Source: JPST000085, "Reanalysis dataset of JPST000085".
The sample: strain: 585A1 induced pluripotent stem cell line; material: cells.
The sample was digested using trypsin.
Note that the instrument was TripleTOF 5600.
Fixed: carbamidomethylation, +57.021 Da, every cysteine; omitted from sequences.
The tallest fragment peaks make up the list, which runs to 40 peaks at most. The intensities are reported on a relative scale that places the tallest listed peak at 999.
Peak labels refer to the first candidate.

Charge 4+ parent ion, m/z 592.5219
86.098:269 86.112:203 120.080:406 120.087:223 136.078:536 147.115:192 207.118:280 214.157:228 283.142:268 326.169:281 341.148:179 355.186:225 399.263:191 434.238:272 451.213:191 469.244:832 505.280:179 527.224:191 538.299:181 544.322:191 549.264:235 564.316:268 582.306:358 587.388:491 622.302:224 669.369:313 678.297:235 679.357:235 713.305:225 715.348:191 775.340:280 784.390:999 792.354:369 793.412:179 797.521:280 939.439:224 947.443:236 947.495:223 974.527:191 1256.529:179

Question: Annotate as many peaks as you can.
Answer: imm L/I = 86.098, imm F = 120.080, imm Y = 136.078, y1 = 147.115, internal-PGAD = 341.148, y3 = 434.238, b5 = 469.244, y4 = 549.264, b6-H2O = 564.316, b7 = 669.369, y5 = 678.297, y6-NH3 = 775.340, b8 = 784.390, y6 = 792.354, y7 = 939.439, b9 = 947.443, y10-NH3 = 1256.529

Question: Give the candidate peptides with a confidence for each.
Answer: KPGADLSDYFNYGFNEDTWK
Confidence: very strong, 99%

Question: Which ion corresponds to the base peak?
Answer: Peak m/z 784.390 -> b8: the first 8 residues (KPGADLSD), charge 1+.